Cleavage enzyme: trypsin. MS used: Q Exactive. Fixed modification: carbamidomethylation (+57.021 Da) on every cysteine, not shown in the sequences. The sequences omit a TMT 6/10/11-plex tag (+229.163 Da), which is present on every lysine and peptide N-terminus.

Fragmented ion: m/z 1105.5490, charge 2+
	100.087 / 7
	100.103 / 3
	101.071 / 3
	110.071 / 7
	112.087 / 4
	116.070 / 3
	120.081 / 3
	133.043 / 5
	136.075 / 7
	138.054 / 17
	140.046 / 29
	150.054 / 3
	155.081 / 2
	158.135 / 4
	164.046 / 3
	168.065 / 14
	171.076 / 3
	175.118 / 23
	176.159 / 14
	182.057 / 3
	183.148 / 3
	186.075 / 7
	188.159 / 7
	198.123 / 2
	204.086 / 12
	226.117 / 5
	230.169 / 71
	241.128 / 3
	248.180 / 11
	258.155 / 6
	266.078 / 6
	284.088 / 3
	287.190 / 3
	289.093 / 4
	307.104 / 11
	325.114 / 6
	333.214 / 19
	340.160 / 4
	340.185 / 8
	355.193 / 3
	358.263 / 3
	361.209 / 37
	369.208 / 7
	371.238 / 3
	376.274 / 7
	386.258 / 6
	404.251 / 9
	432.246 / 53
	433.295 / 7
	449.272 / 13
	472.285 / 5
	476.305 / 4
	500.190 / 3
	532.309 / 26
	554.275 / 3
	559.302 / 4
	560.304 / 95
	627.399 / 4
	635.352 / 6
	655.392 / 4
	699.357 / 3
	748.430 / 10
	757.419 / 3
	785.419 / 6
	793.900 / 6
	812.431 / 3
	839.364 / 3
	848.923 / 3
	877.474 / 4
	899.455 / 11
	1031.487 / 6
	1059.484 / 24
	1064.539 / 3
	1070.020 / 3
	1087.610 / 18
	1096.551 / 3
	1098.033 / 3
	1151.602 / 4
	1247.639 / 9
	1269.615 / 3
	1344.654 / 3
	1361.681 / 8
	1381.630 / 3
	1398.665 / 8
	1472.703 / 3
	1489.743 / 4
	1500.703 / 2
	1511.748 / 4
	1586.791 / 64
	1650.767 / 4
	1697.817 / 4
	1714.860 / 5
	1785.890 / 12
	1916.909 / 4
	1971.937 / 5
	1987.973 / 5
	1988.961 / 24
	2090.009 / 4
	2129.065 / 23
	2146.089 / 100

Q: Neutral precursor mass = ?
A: Taking the proton mass 1.00728 off the m/z and then multiplying by 2 gives 2209.083 Da.

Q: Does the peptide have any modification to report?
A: Yes. Present: oxidation on M15.

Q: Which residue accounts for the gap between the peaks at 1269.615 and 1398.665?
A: That is a gap of 129.050, so it matches glutamate (E) (residue mass 129.043).

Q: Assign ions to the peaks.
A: 101.07 -> Q immonium, 112.09 -> R-17 immonium, 133.04 -> C(cam) immonium, 136.08 -> Y immonium, 175.12 -> y1, 230.17 -> cleaved tag, 258.16 -> y2-64, 333.21 -> a1, 340.16 -> internal-PQN, 340.19 -> internal-PLE, 361.21 -> b1, 371.24 -> y3-64, 404.25 -> a2, 432.25 -> b2, 472.29 -> y4-64, 500.19 -> internal-PQNC, 532.31 -> a3, 560.30 -> b3, 635.35 -> y5-64, 748.43 -> y6-64, 757.42 -> a5, 785.42 -> b5, 812.43 -> y6, 877.47 -> y7-64, 899.46 -> b6, 1031.49 -> a7, 1059.48 -> b7, 1087.61 -> y9-64, 1096.55 -> precursor-18^2+, 1151.60 -> y9, 1247.64 -> y10-64, 1269.62 -> b9, 1361.68 -> y11-64, 1381.63 -> b10-17, 1398.67 -> b10, 1489.74 -> y12-64, 1511.75 -> b11, 1586.79 -> y13-64, 1714.86 -> y14-64, 1785.89 -> y15-64

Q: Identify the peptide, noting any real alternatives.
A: MAQPQNCPLEIYTIM(ox)R, confident